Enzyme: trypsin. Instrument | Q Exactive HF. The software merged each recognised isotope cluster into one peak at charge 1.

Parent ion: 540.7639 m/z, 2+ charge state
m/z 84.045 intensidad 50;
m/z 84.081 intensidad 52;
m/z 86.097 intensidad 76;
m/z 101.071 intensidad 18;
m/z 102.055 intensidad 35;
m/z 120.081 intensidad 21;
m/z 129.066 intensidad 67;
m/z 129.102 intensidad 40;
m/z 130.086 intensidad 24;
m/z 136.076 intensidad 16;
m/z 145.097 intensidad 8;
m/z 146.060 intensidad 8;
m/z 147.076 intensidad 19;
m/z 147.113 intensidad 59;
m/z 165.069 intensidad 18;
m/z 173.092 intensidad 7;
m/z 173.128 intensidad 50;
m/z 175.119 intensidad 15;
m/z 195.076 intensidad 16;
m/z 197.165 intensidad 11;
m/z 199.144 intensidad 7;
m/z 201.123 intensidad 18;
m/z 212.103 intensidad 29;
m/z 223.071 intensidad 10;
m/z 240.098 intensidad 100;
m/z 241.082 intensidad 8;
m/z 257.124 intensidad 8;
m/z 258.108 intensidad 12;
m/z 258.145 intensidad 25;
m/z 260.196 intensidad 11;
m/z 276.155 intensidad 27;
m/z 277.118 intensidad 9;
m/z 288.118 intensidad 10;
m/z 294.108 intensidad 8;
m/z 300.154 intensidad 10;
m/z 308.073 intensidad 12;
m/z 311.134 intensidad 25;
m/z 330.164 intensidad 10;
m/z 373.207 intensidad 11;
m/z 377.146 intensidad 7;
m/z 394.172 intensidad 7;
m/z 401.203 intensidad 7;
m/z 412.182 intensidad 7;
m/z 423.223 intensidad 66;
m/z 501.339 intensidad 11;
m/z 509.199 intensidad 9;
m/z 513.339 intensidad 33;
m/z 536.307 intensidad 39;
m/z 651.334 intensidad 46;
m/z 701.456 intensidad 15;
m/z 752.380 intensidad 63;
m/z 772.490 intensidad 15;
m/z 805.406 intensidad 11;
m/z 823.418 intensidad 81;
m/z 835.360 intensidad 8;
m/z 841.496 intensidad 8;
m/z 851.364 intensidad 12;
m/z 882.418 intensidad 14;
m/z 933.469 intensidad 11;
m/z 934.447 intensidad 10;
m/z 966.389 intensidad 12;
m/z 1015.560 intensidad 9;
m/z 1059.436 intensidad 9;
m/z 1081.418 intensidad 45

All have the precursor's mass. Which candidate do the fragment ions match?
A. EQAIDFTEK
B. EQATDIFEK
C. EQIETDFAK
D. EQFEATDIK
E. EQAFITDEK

(B)
b and y ion matches: 5 for A, 8 for B, 3 for C, 4 for D and 5 for E.

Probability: 0.99
Peaks accounted for: 147.113: y1, 276.155: y2, 423.223: y3, 536.307: y4, 651.334: y5, 752.380: y6, 823.418: y7, 258.108: b2, 129.102: y1-H2O, 130.086: y1-NH3, 258.145: y2-H2O, 805.406: y7-H2O, 933.469: y8-H2O, 934.447: y8-NH3, 240.098: b2-H2O, 241.082: b2-NH3, 311.134: b3-H2O, 412.182: b4-H2O, 102.055: a1, 145.097: AT-CO internal, 173.092: AT internal, 277.118: FE internal, 288.118: ATD internal, 330.164: TDI internal, 401.203: ATDI internal, 84.045: imm. E-H2O, 84.081: imm. K-NH3, 86.097: imm. L/I, 101.071: imm. Q, 120.081: imm. F